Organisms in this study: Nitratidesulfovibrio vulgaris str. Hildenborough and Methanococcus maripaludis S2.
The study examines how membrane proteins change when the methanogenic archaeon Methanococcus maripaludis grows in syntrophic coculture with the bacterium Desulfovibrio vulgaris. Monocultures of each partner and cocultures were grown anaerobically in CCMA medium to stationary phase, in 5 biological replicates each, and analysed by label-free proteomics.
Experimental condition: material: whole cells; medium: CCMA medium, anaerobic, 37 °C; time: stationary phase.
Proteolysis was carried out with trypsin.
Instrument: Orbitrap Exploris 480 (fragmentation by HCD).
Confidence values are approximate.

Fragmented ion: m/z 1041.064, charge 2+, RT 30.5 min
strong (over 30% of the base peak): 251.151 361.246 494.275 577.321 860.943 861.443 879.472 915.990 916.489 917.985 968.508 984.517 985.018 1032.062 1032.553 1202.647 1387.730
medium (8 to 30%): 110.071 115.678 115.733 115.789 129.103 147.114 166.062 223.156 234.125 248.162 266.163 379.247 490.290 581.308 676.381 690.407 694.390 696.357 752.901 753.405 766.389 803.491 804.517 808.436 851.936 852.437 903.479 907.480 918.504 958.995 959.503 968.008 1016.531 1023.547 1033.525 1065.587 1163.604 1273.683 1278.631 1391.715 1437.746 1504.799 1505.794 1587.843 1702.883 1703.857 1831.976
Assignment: LHKDSINAHFDILSELTK (0.99)
Modifications: none | Elemental formula: C93H149N25O29 | Calculated mass: 2080.0953 Da | Share of listed intensity explained: 84% | Cleavages seen: 17 of 17 | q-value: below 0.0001 | Organism: Methanococcus maripaludis | Residues whose order the peaks leave open: none
Labelled peaks:
110.071 H immonium
129.103 y1-H2O
147.114 y1
223.156 a2
248.162 y2
251.151 b2
266.163 int. HK
361.246 y3
379.247 b3
490.290 y4
494.275 b4
577.321 y5
581.308 b5
676.381 b6-H2O
690.407 y6
694.390 b6
696.357 b12 2+
752.901 b13 2+
753.405 b13 2+ iso1
803.491 y7
808.436 b7
851.936 y15 2+
852.437 y15 2+ iso1
860.943 b15 2+
861.443 b15 2+ iso1
879.472 b8
907.480 y16-NH3 2+
915.990 y16 2+
916.489 y16 2+ iso1
958.995 b17-H2O 2+
959.503 b17-H2O 2+ iso1
968.008 b17 2+
968.508 b17 2+ iso1
984.517 y17 2+
985.018 y17 2+ iso1
1016.531 b9
1032.062 precursor-H2O 2+
1032.553 precursor-NH3 2+
1065.587 y9
1163.604 b10
1202.647 y10
1273.683 y11
1278.631 b11
1387.730 y12
1391.715 b12
1504.799 b13
1505.794 b13 iso1
1587.843 y14
1702.883 y15
1703.857 b15-NH3